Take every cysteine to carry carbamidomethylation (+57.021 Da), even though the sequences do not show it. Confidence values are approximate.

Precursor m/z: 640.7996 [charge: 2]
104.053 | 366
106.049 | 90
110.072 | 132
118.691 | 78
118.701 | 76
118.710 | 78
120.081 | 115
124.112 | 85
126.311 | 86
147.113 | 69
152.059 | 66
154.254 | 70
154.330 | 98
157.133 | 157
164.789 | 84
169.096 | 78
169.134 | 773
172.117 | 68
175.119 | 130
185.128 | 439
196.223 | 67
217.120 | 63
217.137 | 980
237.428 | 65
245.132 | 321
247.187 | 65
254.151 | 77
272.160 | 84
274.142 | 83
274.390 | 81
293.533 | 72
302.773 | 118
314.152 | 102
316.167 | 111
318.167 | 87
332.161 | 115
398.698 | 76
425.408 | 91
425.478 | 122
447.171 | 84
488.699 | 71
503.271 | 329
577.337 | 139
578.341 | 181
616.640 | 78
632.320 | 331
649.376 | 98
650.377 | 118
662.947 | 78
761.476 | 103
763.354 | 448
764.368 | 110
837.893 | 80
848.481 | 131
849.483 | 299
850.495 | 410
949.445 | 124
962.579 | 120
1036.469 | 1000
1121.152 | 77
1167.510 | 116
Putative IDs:
1. IMSWMQ[Deamidated]AWAR (99%)
PTMs: deamidation on Q6; Precursor neutral mass: 1279.585 Da; Order not fixed by the main ion series: A7-A9
Labelled peaks:
104.053,immonium M
175.119,y1
217.137,a2
245.132,b2
314.152,b3-H2O
332.161,b3
447.171,internal WMQ[Deamidated]
503.271,y4
632.320,y5
763.354,y6
949.445,y7
1036.469,y8
1167.510,y9

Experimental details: Organism: Drosophila melanogaster. Experimental condition: material: flight muscle. Peptides were produced with trypsin as the protease. Run on Q Exactive HF, fragmented with HCD.